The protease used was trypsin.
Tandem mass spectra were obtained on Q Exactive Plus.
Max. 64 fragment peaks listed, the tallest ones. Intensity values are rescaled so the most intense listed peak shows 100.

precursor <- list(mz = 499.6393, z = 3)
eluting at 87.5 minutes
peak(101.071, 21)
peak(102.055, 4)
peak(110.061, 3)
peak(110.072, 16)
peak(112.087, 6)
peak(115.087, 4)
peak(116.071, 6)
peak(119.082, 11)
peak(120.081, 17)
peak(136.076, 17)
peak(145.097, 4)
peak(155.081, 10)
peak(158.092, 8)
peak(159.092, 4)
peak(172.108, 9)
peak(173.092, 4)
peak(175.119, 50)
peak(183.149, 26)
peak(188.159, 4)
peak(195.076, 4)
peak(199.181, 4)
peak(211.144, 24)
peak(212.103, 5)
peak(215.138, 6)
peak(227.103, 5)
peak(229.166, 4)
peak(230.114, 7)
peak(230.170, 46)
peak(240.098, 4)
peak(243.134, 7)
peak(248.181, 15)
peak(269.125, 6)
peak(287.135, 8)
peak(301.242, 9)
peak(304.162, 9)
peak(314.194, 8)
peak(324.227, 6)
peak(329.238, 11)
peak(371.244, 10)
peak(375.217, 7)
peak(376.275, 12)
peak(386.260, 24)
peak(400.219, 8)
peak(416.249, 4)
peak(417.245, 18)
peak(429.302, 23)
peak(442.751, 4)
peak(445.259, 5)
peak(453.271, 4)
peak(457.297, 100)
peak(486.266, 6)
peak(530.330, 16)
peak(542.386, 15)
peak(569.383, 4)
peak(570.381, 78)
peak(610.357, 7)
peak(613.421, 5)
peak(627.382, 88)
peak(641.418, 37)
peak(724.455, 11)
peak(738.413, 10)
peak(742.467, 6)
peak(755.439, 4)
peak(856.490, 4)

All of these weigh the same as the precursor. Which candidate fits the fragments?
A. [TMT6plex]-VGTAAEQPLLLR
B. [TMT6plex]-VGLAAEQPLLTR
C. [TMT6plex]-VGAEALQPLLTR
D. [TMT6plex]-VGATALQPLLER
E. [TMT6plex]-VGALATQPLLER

Best fit: E
How many b and y ions match? 3 for A, 6 for B, 4 for C, 11 for D and 14 for E.

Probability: 99%
Identified fragments:
101.071,imm. Q
102.055,imm. E
112.087,imm. R-NH3
145.097,internal AT-CO
155.081,internal AT-H2O
158.092,y1-NH3
173.092,internal AT
175.119,y1
183.149,internal PL-CO
211.144,internal PL
212.103,internal TQ-H2O
215.138,internal LE-CO
230.114,internal TQ
230.170,whole tag
243.134,internal LE
287.135,y2-NH3
301.242,a1
304.162,y2
314.194,y5(2+)
324.227,internal PLL
329.238,b1
386.260,b2
400.219,y3-NH3
417.245,y3
429.302,a3
453.271,internal PLLE
457.297,b3
530.330,y4
542.386,a4
570.381,b4
610.357,y5-NH3
613.421,a5
627.382,y5
641.418,b5
724.455,b6-H2O
738.413,y6-NH3
742.467,b6
755.439,y6
856.490,y7